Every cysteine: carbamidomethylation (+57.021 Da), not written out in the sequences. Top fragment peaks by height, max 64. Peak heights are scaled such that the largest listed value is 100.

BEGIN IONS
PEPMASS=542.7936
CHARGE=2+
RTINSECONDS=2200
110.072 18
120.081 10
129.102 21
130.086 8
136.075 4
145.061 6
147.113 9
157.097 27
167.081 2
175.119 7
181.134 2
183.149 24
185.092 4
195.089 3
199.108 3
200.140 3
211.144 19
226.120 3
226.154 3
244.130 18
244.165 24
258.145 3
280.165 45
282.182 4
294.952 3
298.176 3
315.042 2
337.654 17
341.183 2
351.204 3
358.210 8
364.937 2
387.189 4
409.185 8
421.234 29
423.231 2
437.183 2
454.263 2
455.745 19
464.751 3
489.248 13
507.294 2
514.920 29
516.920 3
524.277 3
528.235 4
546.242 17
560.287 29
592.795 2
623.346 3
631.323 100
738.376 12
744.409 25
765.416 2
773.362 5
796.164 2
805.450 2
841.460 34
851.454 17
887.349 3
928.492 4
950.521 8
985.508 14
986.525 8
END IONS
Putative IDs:
1. VGSPLAAMNPK, confident, 99%
Mods: none | Intensity explained: 70% | Source protein: Protein PAT1 homolog 1 (PATL1, Q86TB9) | Taxon: Homo sapiens | Measured neutral mass: 1083.573 Da | Stretches of unproven order: none
Marked peaks:
a2 129.102
y1-NH3 130.086
internal-GS 145.061
y1 147.113
b2 157.097
internal-SP-H2O 167.081
internal-PL-CO 183.149
internal-SP 185.092
internal-PL 211.144
b3-H2O 226.120
y2-H2O 226.154
b3 244.130
y2 244.165
internal-SPL-H2O 280.165
internal-PLA 282.182
internal-SPL 298.176
b4 341.183
y3 358.210
y8^2+ 421.234
b5 454.263
y9-H2O^2+ 455.745
y9^2+ 464.751
y4 489.248
b6-H2O 507.294
y5 560.287
y6 631.323
y7 744.409
y8 841.460
y9 928.492
y10 985.508

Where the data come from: The sample is from Homo sapiens. The data were collected using HCD fragmentation.